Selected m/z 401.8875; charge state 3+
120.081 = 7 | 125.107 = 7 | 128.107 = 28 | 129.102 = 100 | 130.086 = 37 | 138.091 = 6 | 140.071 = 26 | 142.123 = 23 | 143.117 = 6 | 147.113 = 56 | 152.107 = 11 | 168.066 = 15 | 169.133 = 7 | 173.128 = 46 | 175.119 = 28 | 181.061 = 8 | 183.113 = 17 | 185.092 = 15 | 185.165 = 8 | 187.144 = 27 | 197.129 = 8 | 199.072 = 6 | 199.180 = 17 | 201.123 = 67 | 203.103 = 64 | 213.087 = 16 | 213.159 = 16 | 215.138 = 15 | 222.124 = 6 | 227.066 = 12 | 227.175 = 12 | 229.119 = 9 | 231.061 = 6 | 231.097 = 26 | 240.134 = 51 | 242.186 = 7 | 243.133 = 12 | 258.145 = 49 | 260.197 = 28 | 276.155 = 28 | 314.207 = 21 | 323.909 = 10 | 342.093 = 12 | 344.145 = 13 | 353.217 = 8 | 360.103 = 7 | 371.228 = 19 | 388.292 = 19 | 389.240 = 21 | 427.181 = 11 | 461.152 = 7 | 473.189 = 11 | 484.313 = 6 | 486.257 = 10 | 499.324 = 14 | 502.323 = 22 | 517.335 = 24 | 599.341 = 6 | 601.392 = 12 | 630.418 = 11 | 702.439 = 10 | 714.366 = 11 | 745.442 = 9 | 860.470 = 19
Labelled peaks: 129.102 -> y1-H2O; 147.113 -> y1; 130.086 -> y1-NH3; 260.197 -> y2; 187.144 -> a2; 517.335 -> y4; 371.228 -> IEK internal; 860.470 -> y7; 388.292 -> y3; 215.138 -> b2; 499.324 -> y4-H2O; 344.145 -> DDI internal; 342.093 -> EDD-H2O internal; 630.418 -> y5; 473.189 -> EDDI internal; 486.257 -> y8-H2O^2; 745.442 -> y6; 353.217 -> IEK-H2O internal; 197.129 -> b2-H2O; 461.152 -> TEDD internal; 242.186 -> y2-H2O; 360.103 -> EDD internal; 484.313 -> IEKI internal
Putative peptide: LTEDDIEKIK
How sure: 99%
PTMs: none | Monoisotopic mass: 1202.6394 Da | Mass error: +1.0 ppm | Bonds covered: 8 of 9 | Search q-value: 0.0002 | Protein match: Membrane protein, putative (TDE_0177, Q73RB4) | Residues: 138-147 | Measured neutral mass: 1202.641 Da | Order not shown by the fragments: L1-T2

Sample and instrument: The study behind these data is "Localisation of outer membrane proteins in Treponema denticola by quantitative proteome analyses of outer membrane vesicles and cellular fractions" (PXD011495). Species of origin: Treponema denticola ATCC 35405. Sample details: strain: ATCC 35405. The protease here was trypsin. The mass spectrometer was Q Exactive.